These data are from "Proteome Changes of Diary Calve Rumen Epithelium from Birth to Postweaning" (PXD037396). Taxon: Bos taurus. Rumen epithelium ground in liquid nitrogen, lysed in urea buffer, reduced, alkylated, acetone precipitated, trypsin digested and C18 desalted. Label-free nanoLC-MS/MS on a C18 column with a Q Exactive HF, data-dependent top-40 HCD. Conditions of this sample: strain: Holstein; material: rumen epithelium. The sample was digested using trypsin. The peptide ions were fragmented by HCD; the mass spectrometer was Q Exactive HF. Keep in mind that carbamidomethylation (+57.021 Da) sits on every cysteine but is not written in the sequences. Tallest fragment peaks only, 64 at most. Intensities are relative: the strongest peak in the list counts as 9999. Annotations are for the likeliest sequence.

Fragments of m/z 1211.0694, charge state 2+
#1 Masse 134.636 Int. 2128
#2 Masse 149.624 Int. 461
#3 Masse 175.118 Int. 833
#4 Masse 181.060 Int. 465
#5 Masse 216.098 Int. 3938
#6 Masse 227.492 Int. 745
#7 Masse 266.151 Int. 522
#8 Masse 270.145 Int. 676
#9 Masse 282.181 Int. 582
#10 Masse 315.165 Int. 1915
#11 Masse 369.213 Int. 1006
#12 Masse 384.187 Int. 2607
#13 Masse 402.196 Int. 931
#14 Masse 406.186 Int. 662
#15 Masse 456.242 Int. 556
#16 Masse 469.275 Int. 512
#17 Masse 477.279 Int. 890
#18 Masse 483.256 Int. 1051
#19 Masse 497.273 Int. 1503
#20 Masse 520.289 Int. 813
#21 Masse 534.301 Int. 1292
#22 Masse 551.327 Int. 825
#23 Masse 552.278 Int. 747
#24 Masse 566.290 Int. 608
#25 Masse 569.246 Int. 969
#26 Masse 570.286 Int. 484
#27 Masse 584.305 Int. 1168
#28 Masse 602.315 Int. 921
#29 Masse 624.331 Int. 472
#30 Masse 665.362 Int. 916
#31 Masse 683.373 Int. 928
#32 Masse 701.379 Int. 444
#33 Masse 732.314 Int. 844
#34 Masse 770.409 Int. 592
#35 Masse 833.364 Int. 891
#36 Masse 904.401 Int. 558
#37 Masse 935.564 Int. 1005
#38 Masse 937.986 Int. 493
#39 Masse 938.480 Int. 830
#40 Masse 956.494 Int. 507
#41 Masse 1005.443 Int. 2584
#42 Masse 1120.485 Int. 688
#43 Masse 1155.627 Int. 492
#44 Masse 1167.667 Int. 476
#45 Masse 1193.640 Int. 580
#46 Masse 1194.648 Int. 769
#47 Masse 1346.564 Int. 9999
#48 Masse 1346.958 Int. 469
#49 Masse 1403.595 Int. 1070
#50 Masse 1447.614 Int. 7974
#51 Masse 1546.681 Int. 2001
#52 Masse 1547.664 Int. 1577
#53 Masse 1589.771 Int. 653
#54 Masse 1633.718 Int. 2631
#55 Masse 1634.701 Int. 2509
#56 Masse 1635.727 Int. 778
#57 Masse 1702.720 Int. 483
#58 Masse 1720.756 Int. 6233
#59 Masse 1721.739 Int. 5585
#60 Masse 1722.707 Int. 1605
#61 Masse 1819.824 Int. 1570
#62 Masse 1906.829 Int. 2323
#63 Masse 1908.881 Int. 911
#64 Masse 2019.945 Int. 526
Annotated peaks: 175.118 (y(1)+ +R), 406.186 (y(3)+ +CA), 569.246 (y(4)+ +Y), 732.314 (y(5)+ +Y), 833.364 (y(6)+ +T), 904.401 (y(7)+ +A), 1005.443 (y(8)+ +T), 1120.485 (y(9)+ +D), 1346.564 (y(11)+ +PE), 1447.614 (y(12)+ +T), 1546.681 (y(13)+ +V), 1633.718 (y(14)+ +S), 1720.756 (y(15)+ +S), 1819.824 (y(16)+ +V), 1906.829 (y(17)+ +S), 2019.945 (y(18)+ +L), 216.098 (b(2)+ +SQ), 315.165 (b(3)+ +V), 402.196 (b(4)+ +S), 602.315 (b(6)+ +LS), 701.379 (b(7)+ +V), 1702.720 (y(15)-H2O+), 384.187 (b(4)-H2O+), 497.273 (b(5)-H2O+), 584.305 (b(6)-H2O+), 683.373 (b(7)-H2O+), 770.409 (b(8)-H2O+), 956.494 (b(10)-H2O+)
Best match: SQVSLSVSSVTPEDTATYYCAR
ID confidence: high
Molecular formula: C102H161N27O39S
Calculated monoisotopic mass: 2420.1166 Da
Intensity explained: 62%
Bond coverage: 18 of 21
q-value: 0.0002
Observed mass: 2420.124 Da
Stretches of unproven order: S1-Q2, P12-E13, C20-A21